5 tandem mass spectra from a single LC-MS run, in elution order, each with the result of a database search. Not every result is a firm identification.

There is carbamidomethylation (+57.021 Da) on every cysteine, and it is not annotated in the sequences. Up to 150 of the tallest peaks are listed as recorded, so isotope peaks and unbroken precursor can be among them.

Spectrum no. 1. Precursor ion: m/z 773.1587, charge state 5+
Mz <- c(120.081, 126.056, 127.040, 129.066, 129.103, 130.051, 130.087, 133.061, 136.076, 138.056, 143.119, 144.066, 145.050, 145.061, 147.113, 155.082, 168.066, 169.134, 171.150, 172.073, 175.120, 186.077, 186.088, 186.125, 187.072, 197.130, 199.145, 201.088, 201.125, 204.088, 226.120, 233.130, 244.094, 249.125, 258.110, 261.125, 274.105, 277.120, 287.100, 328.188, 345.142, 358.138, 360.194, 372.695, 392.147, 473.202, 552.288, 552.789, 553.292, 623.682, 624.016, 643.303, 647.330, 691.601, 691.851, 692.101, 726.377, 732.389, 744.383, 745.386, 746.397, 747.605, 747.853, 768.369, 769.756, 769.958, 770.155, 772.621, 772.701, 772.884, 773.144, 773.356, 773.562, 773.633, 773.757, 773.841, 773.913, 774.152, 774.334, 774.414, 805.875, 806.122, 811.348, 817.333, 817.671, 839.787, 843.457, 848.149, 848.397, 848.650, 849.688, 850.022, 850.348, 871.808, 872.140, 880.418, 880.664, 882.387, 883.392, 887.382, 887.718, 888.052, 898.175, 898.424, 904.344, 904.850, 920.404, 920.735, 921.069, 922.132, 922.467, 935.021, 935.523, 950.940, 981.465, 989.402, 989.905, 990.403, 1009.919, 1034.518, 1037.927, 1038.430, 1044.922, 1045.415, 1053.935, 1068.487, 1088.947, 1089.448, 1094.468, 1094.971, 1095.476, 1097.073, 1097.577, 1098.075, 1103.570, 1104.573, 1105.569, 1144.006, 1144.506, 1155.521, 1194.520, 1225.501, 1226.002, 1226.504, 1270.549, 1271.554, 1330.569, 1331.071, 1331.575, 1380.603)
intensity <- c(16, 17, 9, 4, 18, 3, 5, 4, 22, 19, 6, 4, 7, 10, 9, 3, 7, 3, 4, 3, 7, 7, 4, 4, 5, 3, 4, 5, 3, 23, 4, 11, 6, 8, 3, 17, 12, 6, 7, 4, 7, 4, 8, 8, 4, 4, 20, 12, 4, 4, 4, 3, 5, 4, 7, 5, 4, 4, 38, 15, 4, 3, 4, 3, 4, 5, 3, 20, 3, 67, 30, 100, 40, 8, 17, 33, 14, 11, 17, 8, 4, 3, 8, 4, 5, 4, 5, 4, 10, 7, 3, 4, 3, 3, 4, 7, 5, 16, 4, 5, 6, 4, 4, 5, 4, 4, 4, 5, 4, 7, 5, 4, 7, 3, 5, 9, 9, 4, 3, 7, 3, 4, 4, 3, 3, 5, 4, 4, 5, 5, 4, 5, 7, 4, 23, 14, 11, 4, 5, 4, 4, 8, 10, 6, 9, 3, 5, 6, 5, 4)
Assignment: SGEAQGIAQNHGNNEDDDRNPDDPLVPYVPPHEHK
How sure: very likely, 90%
Source protein: eIF-4F 25 kDa subunit (100037428, A1YVX3); Residues: 19-53; Taxon: Bombyx mori
Annotated peaks: 147.113 y_1, 647.330 y_5, 744.383 y_6, 372.695 y_6(2+), 843.457 y_7, 1103.570 y_9, 552.288 y_9(2+), 145.061 b_2, 274.105 b_3, 345.142 b_4, 473.202 b_5, 643.303 b_7, 1225.501 b_23(2+), 817.333 b_23(3+), 849.688 b_24(3+), 1330.569 b_25(2+), 887.382 b_25(3+), 920.404 b_26(3+), 129.103 y_1-18, 130.087 y_1-17, 726.377 y_6-18, 769.756 prec-17(5+), 258.110 internal GEA, 358.138 internal NNE, 360.194 internal VPY, 136.076 imm Y, 552.789 y_9(2+)+i, 553.292 y_9(2+)+2i, 745.386 y_6+i, 769.958 prec-17(5+)+i, 770.155 prec-17(5+)+2i, 817.671 b_23(3+)+i, 850.022 b_24(3+)+i, 887.718 b_25(3+)+i, 888.052 b_25(3+)+2i, 920.735 b_26(3+)+i, 921.069 b_26(3+)+2i, 1104.573 y_9+i, 1105.569 y_9+2i, 1226.002 b_23(2+)+i, 1226.504 b_23(2+)+2i, 1331.071 b_25(2+)+i, 1331.575 b_25(2+)+2i

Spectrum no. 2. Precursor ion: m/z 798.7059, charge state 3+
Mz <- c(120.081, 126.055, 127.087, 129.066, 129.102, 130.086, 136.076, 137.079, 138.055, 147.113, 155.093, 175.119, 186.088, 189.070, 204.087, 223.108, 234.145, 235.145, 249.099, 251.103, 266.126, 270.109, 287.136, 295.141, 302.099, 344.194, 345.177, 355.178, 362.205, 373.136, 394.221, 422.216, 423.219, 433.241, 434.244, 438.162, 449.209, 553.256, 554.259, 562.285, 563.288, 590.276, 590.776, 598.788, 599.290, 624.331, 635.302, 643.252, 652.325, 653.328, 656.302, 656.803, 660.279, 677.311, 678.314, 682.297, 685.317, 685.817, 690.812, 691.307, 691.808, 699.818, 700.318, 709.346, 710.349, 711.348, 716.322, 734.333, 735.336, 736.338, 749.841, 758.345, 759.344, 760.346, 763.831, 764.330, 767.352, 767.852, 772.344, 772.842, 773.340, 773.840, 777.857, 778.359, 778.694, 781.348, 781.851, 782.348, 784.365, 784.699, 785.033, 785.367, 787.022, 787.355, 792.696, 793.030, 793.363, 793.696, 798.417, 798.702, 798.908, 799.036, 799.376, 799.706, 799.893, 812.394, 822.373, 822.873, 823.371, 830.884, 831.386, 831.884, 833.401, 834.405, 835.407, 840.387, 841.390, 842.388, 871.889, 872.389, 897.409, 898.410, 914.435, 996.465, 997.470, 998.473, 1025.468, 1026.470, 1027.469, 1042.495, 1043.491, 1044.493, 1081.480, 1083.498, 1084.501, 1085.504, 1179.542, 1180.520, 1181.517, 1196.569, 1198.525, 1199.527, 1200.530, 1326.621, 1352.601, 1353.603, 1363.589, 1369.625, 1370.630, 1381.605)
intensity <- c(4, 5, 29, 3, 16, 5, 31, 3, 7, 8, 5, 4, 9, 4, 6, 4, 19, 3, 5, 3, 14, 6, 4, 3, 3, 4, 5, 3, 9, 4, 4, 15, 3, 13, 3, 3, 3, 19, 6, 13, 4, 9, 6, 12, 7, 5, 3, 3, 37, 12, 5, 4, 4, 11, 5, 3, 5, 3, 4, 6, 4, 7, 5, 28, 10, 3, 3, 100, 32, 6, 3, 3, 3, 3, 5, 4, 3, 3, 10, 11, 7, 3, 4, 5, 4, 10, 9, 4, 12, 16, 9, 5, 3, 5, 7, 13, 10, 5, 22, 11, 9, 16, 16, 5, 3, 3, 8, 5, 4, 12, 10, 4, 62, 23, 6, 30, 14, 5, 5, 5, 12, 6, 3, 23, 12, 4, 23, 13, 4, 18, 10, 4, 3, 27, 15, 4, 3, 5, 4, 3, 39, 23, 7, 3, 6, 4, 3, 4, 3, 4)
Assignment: HQGVMVGM[Oxidation]GQKDSYVGDEAQNK
How sure: very likely, 90%
Source protein: Actin-4 (S5M6F6); Residues: 41-62; Taxon: Bombyx mori
Annotated peaks: 147.113 y_1, 871.889 y_16(2+), 266.126 b_2, 422.216 b_4, 553.256 b_5, 652.325 b_6, 709.346 b_7, 355.178 b_7(2+), 129.102 y_1-18, 130.086 y_1-17, 249.099 b_2-17, 635.302 b_6-17, 394.221 a_4, 624.331 a_6, 792.696 prec-18(3+), 793.030 prec-17(3+), 798.702 prec(3+), 302.099 internal GDE, 373.136 internal GDEA, 136.076 imm Y, 137.079 imm Y+i, 423.219 b_4+i, 554.259 b_5+i, 653.328 b_6+i, 710.349 b_7+i, 711.348 b_7+2i, 793.363 prec-17(3+)+i, 793.696 prec-17(3+)+2i, 799.036 prec(3+)+i, 799.376 prec(3+)+2i, 799.706 prec(3+)+3i, 872.389 y_16(2+)+i

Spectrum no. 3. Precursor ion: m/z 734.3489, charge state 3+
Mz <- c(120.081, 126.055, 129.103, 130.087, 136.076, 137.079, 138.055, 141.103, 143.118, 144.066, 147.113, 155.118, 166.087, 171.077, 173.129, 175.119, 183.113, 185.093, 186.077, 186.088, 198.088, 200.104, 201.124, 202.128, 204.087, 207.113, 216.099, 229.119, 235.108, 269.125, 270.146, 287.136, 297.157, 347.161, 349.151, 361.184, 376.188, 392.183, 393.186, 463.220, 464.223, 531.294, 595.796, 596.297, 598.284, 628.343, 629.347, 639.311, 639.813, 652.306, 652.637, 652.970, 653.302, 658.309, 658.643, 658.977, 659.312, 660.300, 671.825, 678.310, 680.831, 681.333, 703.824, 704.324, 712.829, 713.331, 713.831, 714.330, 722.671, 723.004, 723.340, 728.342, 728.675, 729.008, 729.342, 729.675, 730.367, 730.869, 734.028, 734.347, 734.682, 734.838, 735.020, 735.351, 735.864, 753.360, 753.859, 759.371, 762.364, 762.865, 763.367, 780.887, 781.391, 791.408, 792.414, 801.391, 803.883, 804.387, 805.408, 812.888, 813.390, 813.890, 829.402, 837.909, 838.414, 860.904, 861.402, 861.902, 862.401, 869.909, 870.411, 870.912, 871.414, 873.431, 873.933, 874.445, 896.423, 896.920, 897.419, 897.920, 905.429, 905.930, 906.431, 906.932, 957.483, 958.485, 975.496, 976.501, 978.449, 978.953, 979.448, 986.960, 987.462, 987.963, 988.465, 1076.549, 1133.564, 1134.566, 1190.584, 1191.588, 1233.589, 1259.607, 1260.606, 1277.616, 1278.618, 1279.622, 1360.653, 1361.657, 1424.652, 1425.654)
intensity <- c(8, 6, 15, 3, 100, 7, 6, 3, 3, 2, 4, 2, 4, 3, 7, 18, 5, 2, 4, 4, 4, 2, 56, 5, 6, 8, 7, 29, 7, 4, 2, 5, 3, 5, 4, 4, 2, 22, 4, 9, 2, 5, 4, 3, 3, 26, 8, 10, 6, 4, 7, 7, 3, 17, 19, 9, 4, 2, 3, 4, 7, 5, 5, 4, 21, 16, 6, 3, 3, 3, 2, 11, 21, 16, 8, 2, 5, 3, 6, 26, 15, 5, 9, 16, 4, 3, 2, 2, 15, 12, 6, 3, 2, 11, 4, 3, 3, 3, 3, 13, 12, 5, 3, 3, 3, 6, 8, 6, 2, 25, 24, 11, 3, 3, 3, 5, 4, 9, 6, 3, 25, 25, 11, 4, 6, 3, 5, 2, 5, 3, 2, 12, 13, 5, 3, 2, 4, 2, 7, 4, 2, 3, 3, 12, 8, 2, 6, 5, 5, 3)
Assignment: DLYGNTVLSGGTTMYPGIADR
How sure: toss-up, 50%
Annotated peaks: 175.119 y_1, 361.184 y_3, 531.294 y_5, 628.343 y_6, 791.408 y_7, 229.119 b_2, 392.183 b_3, 201.124 a_2, 198.088 internal NT-18, 216.099 internal NT, 136.076 imm Y, 137.079 imm Y+i, 202.128 a_2+i, 393.186 b_3+i, 629.347 y_6+i, 792.414 y_7+i

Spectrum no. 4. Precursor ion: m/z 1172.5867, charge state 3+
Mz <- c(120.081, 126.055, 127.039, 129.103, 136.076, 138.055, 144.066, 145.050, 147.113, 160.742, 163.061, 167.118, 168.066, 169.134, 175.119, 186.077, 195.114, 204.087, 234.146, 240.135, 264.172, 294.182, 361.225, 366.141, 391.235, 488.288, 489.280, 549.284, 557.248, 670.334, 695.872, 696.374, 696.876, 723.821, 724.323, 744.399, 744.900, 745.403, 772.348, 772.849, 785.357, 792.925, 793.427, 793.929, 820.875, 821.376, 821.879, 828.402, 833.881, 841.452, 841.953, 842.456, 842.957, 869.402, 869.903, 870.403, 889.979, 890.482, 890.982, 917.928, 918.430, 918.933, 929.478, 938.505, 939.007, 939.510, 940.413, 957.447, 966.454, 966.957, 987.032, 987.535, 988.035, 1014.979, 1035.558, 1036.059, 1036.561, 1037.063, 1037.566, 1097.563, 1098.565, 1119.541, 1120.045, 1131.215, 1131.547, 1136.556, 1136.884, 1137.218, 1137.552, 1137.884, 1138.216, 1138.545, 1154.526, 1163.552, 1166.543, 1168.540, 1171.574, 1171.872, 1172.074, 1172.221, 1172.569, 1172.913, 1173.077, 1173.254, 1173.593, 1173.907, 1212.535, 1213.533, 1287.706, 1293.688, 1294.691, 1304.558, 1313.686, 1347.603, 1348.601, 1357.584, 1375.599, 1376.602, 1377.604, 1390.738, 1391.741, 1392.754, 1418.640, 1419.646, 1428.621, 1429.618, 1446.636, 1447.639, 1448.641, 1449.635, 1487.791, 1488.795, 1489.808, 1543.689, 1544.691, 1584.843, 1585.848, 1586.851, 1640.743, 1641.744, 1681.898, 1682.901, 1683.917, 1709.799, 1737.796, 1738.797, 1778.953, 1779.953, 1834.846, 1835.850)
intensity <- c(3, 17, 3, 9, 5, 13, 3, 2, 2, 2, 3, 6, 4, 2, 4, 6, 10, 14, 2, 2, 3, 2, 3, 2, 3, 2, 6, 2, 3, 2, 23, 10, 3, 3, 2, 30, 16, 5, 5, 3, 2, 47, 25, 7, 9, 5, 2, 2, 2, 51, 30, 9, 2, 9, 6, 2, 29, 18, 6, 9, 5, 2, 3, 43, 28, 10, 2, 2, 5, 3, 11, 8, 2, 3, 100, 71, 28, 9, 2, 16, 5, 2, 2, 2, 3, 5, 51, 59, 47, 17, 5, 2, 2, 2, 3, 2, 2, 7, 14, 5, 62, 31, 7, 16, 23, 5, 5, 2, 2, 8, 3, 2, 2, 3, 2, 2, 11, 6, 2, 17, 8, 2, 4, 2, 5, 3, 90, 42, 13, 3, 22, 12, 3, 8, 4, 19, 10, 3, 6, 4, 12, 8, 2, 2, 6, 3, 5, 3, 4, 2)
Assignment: AASEMESALGQHYAPPPPPPPPPVPAPVEDNLSR
How sure: near certain, 99%
Source protein: Vinculin (A0A8R2M8N6); Residues: 715-748; Taxon: Bombyx mori
Annotated peaks: 175.119 y_1, 489.280 y_4, 929.478 y_8, 1097.563 y_10, 549.284 y_10(2+), 1293.688 y_12, 1390.738 y_13, 695.872 y_13(2+), 1487.791 y_14, 744.399 y_14(2+), 1584.843 y_15, 792.925 y_15(2+), 1681.898 y_16, 841.452 y_16(2+), 1778.953 y_17, 889.979 y_17(2+), 938.505 y_18(2+), 987.032 y_19(2+), 1035.558 y_20(2+), 1313.686 y_25(2+), 1212.535 b_12, 1375.599 b_13, 1446.636 b_14, 723.821 b_14(2+), 1543.689 b_15, 772.348 b_15(2+), 1640.743 b_16, 820.875 b_16(2+), 1737.796 b_17, 869.402 b_17(2+), 1834.846 b_18, 917.928 b_18(2+), 966.454 b_19(2+), 1014.979 b_20(2+), 1357.584 b_13-18, 1428.621 b_14-18, 957.447 b_19-18(2+), 1347.603 a_13, 1418.640 a_14, 1709.799 a_17, 167.118 internal PP-28, 195.114 internal PP, 294.182 internal PPV, 391.235 internal PPPV, 488.288 internal PPPPV, 136.076 imm Y, 696.374 y_13(2+)+i, 696.876 y_13(2+)+2i, 724.323 b_14(2+)+i, 744.900 y_14(2+)+i, 745.403 y_14(2+)+2i, 772.849 b_15(2+)+i, 793.427 y_15(2+)+i, 793.929 y_15(2+)+2i, 821.376 b_16(2+)+i, 821.879 b_16(2+)+2i, 841.953 y_16(2+)+i, 842.456 y_16(2+)+2i, 842.957 y_16(2+)+3i, 869.903 b_17(2+)+i, 870.403 b_17(2+)+2i, 890.482 y_17(2+)+i, 890.982 y_17(2+)+2i, 918.430 b_18(2+)+i, 918.933 b_18(2+)+2i, 939.007 y_18(2+)+i, 939.510 y_18(2+)+2i, 966.957 b_19(2+)+i, 987.535 y_19(2+)+i, 988.035 y_19(2+)+2i, 1036.059 y_20(2+)+i, 1036.561 y_20(2+)+2i, 1037.063 y_20(2+)+3i, 1098.565 y_10+i, 1213.533 b_12+i, 1294.691 y_12+i, 1348.601 a_13+i, 1376.602 b_13+i, 1377.604 b_13+2i, 1391.741 y_13+i, 1392.754 y_13+2i, 1419.646 a_14+i, 1429.618 b_14-18+i, 1447.639 b_14+i, 1448.641 b_14+2i, 1449.635 b_14+3i, 1488.795 y_14+i, 1489.808 y_14+2i, 1544.691 b_15+i, 1585.848 y_15+i, 1586.851 y_15+2i, 1641.744 b_16+i, 1682.901 y_16+i, 1683.917 y_16+2i, 1738.797 b_17+i, 1779.953 y_17+i, 1835.850 b_18+i

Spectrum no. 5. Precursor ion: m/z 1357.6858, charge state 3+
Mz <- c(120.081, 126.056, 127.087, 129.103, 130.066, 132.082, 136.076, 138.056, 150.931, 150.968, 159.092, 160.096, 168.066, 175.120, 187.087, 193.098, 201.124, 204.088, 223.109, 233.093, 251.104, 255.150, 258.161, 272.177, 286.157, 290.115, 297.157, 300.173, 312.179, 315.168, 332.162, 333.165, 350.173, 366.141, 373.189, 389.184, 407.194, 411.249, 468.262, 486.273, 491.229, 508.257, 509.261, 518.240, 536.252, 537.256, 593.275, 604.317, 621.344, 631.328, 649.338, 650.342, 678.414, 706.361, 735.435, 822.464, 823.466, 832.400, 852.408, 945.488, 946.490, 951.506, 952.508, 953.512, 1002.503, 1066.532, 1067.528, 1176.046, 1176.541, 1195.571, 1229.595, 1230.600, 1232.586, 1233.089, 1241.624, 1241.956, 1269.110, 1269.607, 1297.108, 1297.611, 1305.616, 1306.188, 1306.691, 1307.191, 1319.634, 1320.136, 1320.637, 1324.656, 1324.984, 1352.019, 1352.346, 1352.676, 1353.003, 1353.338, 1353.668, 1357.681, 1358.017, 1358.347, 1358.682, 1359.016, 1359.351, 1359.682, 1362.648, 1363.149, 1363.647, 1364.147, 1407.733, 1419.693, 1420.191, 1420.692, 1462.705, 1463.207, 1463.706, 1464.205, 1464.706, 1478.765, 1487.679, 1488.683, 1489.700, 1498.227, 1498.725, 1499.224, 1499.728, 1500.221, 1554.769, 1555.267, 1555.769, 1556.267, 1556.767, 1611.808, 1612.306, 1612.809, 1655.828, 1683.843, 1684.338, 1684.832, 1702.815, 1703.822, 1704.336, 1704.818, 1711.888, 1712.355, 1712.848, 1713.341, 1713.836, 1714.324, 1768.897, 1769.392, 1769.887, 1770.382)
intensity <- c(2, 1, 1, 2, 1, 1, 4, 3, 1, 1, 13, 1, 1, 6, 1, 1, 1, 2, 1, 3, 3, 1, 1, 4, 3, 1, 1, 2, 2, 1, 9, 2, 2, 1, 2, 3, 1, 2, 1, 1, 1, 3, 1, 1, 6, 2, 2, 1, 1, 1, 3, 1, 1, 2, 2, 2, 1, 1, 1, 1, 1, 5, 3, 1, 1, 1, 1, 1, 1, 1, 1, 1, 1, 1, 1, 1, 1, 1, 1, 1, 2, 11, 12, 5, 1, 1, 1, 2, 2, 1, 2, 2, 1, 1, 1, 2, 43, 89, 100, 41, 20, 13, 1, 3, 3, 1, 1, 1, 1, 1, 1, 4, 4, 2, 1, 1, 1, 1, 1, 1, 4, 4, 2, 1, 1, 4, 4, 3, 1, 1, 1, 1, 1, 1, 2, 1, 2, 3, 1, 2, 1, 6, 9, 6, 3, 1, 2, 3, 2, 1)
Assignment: YSVWIGGSILASLSTFQQMWISKEEYDESGPGIVHR
How sure: near certain, 99%
Source protein: Actin, muscle-type A1 (P07836); Residues: 338-373; Taxon: Bombyx mori
Annotated peaks: 175.120 y_1, 312.179 y_2, 411.249 y_3, 678.414 y_6, 735.435 y_7, 822.464 y_8, 951.506 y_9, 1066.532 y_10, 1229.595 y_11, 1487.679 y_13, 1702.815 y_15, 1362.648 y_23(2+), 1462.705 y_25(2+), 1498.227 y_26(2+), 1554.769 y_27(2+), 251.104 b_2, 350.173 b_3, 536.252 b_4, 649.338 b_5, 706.361 b_6, 233.093 b_2-18, 332.162 b_3-18, 518.240 b_4-18, 631.328 b_5-18, 832.400 b_8-18, 945.488 b_9-18, 223.109 a_2, 508.257 a_4, 621.344 a_5, 1357.681 prec(3+), 201.124 internal SI, 258.161 internal VW-28, 272.177 internal WI-28, 286.157 internal VW, 300.173 internal WI, 315.168 internal IGGS, 373.189 internal SVW, 486.273 internal SVWI, 120.081 imm F, 136.076 imm Y, 159.092 imm W, 160.096 imm W+i, 333.165 b_3-18+i, 509.261 a_4+i, 537.256 b_4+i, 650.342 b_5+i, 823.466 y_8+i, 946.490 b_9-18+i, 952.508 y_9+i, 953.512 y_9+2i, 1067.528 y_10+i, 1230.600 y_11+i, 1363.149 y_23(2+)+i, 1363.647 y_23(2+)+2i, 1364.147 y_23(2+)+3i, 1463.207 y_25(2+)+i, 1463.706 y_25(2+)+2i, 1464.205 y_25(2+)+3i, 1488.683 y_13+i, 1498.725 y_26(2+)+i, 1499.224 y_26(2+)+2i, 1499.728 y_26(2+)+3i, 1703.822 y_15+i, 1704.818 y_15+2i

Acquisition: Sample: Bombyx mori. The study characterises the N-glycome and N-glycoproteome of the silkworm Bombyx mori larvae and pupae, including virus-susceptible and virus-resistant strains, and finds glucuronylated and phosphorylcholine-modified glycans. The deposited run is a HILIC-enriched tryptic glycopeptide sample used to identify which proteins carry these glycans. Silkworm proteins, HILIC-enriched and trypsin-digested in solution (or gel bands in-gel digested), run on an Ultimate 3000 nano-HPLC with PepMap precolumn and a Q Exactive HF by LC-MS/MS. The sample: extract: HILIC glycopeptide enrichment, trypsin in-solution digest. enzyme=trypsin. These are HCD spectra acquired on Q Exactive HF.